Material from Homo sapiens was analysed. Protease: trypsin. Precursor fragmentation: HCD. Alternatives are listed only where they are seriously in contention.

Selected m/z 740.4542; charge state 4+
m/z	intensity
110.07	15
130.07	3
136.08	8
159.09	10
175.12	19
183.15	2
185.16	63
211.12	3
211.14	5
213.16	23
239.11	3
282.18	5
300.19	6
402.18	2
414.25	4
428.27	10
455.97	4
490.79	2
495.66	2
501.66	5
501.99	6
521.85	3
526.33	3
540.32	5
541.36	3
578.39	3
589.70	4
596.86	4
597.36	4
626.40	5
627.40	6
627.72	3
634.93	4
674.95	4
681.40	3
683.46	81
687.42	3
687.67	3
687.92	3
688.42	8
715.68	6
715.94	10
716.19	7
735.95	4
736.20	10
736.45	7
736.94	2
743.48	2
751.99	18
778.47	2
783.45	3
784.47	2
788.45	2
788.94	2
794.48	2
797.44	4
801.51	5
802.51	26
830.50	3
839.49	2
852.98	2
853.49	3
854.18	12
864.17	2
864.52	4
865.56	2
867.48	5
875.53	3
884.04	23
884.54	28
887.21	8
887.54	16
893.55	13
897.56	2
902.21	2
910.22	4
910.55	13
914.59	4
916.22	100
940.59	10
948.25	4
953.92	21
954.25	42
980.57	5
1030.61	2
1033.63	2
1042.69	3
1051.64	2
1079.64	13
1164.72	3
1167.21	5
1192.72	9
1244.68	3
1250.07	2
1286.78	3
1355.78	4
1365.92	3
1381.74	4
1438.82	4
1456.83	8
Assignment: VLSVARPGLWLYTHPLIKLLFLPRR - very high
Modified residues: none | Molecular formula: C144H232N38O29 | Cleavages seen: 21 of 24 | Taxon: Homo sapiens | Order not shown by the fragments: P7-L9, P23-R24
Peak assignments:
110.07: immonium H
136.08: immonium Y
159.09: immonium W
175.12: y1
183.15: int(PL-CO)
185.16: a2
211.12: int(TH-CO)
211.14: int(PL)
213.16: b2
239.11: int(TH)
282.18: b3-H2O
300.19: b3
402.18: int(YTH)
414.25: int(SVAR)
428.27: y3
455.97: y11 3+
501.66: y12 3+
501.99: y12 3+ isotope
521.85: y8 2+
540.32: b10 2+
541.36: y4
578.39: y9 2+
589.70: y14 3+
596.86: b11 2+
597.36: b11 2+ isotope
626.40: b6
627.40: y15 3+
634.93: y10 2+
674.95: y11-NH3 2+
683.46: y11 2+
687.42: y23 4+
687.67: y23 4+ isotope
687.92: y23 4+ 2nd isotope
688.42: y5
715.68: y24 4+
715.94: y24 4+ isotope
716.19: y24 4+ 2nd isotope
735.95: p-H2O 4+
736.20: p-NH3 4+
736.45: p-NH3 4+ isotope
751.99: y12 2+
778.47: y19 3+
788.45: b14-H2O 2+
788.94: b14-H2O 2+ isotope
797.44: b14 2+
801.51: y6
802.51: y13 2+
830.50: y20 3+
854.18: y21 3+
865.56: a9
884.04: y14 2+
884.54: y14 2+ isotope
887.21: y22 3+
887.54: y22 3+ isotope
893.55: b9
897.56: y7-NH3
914.59: y7
916.22: y23 3+
940.59: y15 2+
953.92: y24 3+
954.25: y24 3+ isotope
1033.63: y16 2+
1042.69: y8
1051.64: a10
1079.64: b10
1164.72: a11
1167.21: y19 2+
1192.72: b11
1355.78: b12
1365.92: y11
1438.82: b13-H2O
1456.83: b13